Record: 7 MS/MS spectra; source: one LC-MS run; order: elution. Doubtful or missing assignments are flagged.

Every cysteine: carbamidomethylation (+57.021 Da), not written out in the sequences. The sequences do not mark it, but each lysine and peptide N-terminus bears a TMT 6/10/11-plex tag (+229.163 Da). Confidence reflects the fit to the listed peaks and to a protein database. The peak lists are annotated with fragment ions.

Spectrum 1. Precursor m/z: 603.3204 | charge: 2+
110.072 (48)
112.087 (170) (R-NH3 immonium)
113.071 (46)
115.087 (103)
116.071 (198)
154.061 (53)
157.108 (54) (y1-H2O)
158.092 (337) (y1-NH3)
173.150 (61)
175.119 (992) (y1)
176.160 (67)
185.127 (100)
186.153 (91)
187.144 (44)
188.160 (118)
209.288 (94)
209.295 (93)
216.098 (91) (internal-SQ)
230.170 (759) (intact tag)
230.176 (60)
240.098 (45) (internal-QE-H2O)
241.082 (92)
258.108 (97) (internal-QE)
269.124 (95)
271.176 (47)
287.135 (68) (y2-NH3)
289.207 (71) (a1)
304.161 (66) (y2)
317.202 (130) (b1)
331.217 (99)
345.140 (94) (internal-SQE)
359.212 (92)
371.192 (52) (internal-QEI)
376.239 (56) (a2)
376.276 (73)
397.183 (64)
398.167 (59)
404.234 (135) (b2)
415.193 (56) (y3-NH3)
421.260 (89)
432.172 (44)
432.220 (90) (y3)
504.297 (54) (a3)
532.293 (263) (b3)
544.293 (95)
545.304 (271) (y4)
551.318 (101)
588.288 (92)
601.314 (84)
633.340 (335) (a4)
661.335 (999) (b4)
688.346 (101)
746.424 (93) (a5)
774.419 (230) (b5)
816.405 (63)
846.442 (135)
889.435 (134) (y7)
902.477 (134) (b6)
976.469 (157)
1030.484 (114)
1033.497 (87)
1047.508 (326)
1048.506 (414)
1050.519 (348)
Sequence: SSQEIQER
Assignment confidence: almost certain, 99%
Precursor error: +1.0 ppm | Share of listed intensity explained: 59% | Order not shown by the fragments: none

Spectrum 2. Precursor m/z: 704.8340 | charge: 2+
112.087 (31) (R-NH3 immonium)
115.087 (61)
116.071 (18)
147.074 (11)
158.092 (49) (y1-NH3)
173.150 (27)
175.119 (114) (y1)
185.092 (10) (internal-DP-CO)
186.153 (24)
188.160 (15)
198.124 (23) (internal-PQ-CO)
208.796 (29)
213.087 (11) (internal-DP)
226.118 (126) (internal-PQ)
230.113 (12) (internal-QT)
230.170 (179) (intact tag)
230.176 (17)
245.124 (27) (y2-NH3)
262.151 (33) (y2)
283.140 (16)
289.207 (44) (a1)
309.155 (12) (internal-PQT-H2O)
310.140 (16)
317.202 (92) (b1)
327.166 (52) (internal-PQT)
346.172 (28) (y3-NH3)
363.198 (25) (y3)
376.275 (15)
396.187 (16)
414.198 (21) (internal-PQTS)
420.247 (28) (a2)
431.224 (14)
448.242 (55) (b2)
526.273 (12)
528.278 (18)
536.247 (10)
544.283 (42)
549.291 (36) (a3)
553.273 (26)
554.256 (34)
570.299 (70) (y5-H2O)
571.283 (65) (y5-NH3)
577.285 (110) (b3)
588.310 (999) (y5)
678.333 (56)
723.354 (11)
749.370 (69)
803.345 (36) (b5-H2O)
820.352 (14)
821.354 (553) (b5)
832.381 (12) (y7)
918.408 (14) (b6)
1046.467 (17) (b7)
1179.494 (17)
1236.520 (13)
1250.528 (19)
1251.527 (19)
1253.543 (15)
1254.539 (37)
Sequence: SMEEDPQTSR
Assignment confidence: almost certain, 99%
Precursor error: +2.2 ppm | Share of listed intensity explained: 81% | Order not shown by the fragments: E4-D5

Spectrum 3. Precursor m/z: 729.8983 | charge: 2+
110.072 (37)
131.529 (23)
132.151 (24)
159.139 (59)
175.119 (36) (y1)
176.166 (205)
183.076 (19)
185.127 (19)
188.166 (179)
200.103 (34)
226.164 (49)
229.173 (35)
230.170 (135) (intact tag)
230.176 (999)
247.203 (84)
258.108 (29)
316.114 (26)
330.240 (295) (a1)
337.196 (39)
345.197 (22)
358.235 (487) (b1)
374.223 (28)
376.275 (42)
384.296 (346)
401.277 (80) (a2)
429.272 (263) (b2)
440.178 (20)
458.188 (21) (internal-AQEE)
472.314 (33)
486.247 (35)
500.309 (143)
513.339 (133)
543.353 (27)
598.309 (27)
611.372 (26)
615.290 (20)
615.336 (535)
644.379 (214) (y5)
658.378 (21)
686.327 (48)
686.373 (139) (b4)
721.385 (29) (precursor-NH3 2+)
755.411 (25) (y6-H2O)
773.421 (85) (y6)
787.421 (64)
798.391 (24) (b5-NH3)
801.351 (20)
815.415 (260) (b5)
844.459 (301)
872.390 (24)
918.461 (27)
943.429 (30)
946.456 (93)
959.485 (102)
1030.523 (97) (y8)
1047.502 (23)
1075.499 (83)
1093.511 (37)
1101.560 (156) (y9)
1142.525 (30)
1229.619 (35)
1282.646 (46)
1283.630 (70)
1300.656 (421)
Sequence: QAQEEAERLR
Assignment confidence: less likely, 30%

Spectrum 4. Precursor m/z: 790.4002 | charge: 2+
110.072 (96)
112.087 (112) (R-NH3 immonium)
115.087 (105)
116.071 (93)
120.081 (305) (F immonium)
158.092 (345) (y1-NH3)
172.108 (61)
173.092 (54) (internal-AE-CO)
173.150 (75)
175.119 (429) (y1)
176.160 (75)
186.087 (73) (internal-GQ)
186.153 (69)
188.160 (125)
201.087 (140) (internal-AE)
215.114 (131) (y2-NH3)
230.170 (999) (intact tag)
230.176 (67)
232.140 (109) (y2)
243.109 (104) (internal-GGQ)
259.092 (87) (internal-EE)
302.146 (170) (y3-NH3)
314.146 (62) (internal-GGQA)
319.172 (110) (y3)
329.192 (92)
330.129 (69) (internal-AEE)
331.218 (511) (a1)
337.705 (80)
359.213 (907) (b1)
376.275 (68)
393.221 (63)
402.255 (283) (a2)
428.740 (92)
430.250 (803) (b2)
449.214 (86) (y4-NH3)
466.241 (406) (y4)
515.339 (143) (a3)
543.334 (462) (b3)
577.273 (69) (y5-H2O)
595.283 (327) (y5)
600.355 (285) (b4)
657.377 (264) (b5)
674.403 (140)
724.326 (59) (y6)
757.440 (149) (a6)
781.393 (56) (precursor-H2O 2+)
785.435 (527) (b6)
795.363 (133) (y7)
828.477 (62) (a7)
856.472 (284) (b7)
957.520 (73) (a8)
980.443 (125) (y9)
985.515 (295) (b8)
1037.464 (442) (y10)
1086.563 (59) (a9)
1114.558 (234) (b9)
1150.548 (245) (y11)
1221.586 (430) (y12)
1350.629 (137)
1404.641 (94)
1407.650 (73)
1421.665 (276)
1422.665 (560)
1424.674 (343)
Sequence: EALGGQAEEFSGR
Assignment confidence: almost certain, 99%
Precursor error: +1.1 ppm | Share of listed intensity explained: 80% | Order not shown by the fragments: none

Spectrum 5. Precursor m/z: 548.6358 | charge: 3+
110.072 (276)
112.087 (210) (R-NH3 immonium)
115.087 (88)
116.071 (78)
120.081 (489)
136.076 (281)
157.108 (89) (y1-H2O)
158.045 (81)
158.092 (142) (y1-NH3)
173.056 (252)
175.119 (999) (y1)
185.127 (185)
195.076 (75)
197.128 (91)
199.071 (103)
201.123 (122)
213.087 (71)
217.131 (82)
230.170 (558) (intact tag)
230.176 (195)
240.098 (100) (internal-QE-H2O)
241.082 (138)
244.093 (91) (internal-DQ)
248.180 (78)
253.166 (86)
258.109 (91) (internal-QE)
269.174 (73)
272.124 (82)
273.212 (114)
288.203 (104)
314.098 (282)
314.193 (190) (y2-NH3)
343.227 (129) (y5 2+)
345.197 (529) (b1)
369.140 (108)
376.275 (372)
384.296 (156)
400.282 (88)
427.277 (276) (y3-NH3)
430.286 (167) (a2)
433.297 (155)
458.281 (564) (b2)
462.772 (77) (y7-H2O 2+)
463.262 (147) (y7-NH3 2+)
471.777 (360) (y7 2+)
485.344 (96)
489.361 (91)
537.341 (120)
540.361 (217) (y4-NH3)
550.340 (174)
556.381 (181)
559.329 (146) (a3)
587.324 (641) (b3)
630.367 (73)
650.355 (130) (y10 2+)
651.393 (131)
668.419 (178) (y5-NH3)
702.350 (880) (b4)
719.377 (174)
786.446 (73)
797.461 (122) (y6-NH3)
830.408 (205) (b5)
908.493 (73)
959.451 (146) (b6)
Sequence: DLEDQEQLLRR
Assignment confidence: almost certain, 99%
Precursor error: +0.9 ppm | Share of listed intensity explained: 57% | Order not shown by the fragments: Q7-R10

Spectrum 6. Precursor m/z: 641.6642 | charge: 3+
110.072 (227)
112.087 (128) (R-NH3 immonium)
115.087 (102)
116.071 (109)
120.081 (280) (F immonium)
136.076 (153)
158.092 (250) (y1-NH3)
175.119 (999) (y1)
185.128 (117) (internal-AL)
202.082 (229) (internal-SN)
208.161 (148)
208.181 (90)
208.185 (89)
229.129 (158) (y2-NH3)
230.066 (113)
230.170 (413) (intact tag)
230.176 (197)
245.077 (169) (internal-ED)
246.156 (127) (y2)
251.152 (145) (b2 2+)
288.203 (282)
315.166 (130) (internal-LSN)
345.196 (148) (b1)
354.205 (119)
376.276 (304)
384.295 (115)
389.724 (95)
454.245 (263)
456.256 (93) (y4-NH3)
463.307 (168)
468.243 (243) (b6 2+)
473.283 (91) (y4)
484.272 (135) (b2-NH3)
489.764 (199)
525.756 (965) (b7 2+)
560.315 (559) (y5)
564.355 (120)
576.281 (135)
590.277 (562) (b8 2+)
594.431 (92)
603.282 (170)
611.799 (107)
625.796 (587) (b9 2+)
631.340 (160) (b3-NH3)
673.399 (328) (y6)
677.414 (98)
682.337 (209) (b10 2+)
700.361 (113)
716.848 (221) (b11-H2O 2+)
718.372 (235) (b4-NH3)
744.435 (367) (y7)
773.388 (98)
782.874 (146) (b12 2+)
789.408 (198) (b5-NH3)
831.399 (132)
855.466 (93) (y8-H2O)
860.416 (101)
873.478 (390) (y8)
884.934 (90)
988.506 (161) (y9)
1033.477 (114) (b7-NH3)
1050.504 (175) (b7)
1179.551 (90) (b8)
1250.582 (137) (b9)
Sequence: DRFSAEDEALSNIAR
Assignment confidence: almost certain, 99%
Precursor error: +0.6 ppm | Share of listed intensity explained: 70% | Order not shown by the fragments: F3-E6

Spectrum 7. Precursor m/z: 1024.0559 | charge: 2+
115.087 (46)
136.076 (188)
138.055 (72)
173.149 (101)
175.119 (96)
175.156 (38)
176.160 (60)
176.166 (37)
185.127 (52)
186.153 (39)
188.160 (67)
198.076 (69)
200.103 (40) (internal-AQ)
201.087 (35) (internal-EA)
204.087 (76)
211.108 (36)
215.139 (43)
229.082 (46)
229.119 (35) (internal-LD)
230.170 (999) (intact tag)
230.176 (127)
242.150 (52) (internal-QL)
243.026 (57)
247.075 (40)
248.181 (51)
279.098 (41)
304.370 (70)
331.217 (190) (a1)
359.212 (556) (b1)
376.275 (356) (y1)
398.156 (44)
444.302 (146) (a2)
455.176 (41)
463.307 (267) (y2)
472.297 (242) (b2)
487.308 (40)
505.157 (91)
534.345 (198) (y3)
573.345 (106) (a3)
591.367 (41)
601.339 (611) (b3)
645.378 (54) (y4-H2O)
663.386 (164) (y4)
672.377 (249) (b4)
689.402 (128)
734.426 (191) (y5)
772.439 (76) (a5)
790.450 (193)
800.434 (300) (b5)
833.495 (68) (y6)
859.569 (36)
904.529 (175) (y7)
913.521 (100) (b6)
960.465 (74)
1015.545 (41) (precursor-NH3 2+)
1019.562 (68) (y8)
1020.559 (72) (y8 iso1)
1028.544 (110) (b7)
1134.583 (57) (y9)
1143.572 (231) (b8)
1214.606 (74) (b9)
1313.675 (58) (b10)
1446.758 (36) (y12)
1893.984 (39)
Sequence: ELEAQLDDAVAEASK
Assignment confidence: almost certain, 99%
Precursor error: +4.2 ppm | Share of listed intensity explained: 73% | Order not shown by the fragments: none

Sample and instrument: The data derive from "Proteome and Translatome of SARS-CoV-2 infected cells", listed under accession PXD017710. Biological source: Homo sapiens. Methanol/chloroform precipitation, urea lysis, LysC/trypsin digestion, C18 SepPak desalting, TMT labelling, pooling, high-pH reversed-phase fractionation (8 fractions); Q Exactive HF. The sample: run type: fraction series; material: cells; fraction: 1. Proteins were proteolysed with trypsin. Precursors were fragmented using HCD; instrument: Q Exactive HF.